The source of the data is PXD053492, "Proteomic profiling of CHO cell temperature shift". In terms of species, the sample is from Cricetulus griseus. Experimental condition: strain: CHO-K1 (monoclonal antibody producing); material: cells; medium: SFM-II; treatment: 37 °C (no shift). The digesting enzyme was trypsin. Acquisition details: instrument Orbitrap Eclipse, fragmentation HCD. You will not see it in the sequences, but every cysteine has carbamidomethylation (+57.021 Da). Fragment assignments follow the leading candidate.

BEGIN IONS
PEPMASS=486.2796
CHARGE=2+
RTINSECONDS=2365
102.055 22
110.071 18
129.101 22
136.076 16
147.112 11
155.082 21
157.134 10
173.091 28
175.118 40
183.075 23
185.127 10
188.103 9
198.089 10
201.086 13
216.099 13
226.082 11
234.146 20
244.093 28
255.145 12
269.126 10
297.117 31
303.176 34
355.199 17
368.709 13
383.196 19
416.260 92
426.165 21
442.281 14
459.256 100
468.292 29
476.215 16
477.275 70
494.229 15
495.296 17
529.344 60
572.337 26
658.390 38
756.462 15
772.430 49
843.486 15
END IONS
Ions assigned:
129.101 → y1-H2O
147.112 → y1
188.103 → a2
198.089 → b2-H2O
216.099 → b2
234.146 → y2
269.126 → b3-H2O
383.196 → b4-NH3
459.256 → y4
477.275 → precursor-H2O 2+
495.296 → b5-H2O
572.337 → y5
756.462 → y7
843.486 → y8
Proposed sequence: QSALLPQSK, 99%
Modifications: none | Formula: C42H74N12O14 | Calculated monoisotopic mass: 970.5447 Da | Mass error: -0.1 ppm | Bonds covered: 6 of 8 | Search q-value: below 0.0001 | Observed mass: 970.545 Da | Order not shown by the fragments: A3-L4, P6-Q7